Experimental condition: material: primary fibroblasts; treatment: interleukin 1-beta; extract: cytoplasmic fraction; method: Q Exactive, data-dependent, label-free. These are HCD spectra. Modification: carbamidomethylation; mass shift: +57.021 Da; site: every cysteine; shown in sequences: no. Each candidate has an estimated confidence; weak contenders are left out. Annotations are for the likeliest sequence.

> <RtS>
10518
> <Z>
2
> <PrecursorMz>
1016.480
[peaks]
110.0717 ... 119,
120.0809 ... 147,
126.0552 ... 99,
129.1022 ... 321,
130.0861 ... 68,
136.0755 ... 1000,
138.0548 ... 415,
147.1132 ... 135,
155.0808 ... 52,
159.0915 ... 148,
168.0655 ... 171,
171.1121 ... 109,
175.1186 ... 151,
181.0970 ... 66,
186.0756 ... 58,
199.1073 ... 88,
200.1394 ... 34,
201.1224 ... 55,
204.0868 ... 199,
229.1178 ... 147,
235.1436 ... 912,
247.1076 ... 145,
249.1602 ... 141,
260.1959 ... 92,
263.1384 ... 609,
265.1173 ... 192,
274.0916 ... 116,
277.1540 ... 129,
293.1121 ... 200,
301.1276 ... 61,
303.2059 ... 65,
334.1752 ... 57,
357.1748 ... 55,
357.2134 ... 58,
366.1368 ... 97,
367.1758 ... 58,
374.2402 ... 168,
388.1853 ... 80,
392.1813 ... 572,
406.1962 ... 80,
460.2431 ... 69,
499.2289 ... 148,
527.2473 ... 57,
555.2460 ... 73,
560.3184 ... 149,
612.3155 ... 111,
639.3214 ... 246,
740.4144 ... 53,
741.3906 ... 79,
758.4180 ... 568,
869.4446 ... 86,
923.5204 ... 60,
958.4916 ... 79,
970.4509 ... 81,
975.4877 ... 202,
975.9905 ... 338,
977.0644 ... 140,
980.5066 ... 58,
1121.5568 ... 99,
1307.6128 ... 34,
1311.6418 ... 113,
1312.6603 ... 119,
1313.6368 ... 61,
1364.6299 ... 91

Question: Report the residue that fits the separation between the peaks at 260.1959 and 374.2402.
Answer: The gap comes to 114.0443. The residue that fits is asparagine (N), residue mass 114.0429.

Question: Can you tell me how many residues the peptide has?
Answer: A total of 17 residues.

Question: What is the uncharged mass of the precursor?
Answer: Neutral mass: 2030.945 Da; formula: (m/z − 1.00728) × 2.

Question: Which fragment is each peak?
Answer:
ion	m/z
y1 +K	147.1132
y2 +L	260.1959
y3 +N	374.2402
y4 +W	560.3184
y6 +PT	758.4180
y8 +AE	958.4916
y9 +Y	1121.5568
y11 +AD	1307.6128
y12 +G	1364.6299
b2 +YV	263.1384
b3 +E	392.1813
b4 +Y	555.2460
y1-18	129.1022
y1-17	130.0861
y3-17	357.2134
y6-18	740.4144
y6-17	741.3906
y7-18	869.4446
a2	235.1436
a4	527.2473
int LG	171.1121
int PT-18	181.0970
int PT	199.1073
int VE-28	201.1224
int VE	229.1178
int YL-28	249.1602
int EY-28	265.1173
int YL	277.1540
int EY	293.1121
int WN	301.1276
int YLG	334.1752
int LGAD	357.1748
int EYL-18	388.1853
int EYL	406.1962
int PTWN	499.2289
int PTWNL	612.3155
immonium Y	136.0755
immonium W	159.0915

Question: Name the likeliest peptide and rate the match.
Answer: YVEYLGADYAEPTWNLK
Confidence: probable